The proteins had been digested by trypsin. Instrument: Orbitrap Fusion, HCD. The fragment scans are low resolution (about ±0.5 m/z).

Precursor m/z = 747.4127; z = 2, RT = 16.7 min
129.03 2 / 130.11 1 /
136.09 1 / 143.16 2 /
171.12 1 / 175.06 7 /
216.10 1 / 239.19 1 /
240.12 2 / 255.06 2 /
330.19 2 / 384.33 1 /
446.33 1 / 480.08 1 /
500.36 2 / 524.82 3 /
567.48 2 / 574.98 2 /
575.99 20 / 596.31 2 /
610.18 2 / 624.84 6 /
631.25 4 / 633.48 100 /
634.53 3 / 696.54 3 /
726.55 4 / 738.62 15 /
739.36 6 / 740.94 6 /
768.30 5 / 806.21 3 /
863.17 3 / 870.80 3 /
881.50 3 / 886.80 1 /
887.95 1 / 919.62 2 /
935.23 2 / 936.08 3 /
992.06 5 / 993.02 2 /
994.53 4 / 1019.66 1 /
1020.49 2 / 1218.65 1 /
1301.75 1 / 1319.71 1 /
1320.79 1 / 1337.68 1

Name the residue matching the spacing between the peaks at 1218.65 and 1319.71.
gap=101.06; residue=threonine (T); residue mass=101.05

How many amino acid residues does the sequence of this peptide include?
13 residues in total.

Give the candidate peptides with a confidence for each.
IDDRLIHGQVATR
Probability: 0.99

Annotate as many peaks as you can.
175.06 = y1; 631.25 = y6; 768.30 = y7; 881.50 = y8; 994.53 = y9; 575.99 = y10++; 633.48 = y11++; 500.36 = b4; 726.55 = b6; 524.82 = b9++; 1218.65 = b11; 1319.71 = b12; 738.62 = precursor-H2O++; 1320.79 = b12 iso1

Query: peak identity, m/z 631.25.
That peak, m/z 631.25, is y6: the last 6 residues (GQVATR), charge 1+.

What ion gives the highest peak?
That's y11++ at m/z 633.48, in other words the last 11 residues (DRLIHGQVATR), charge 2+.

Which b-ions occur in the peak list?
b4, b6, b9, b11 and b12.

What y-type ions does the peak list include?
y1, y6, y7, y8, y9, y10 and y11.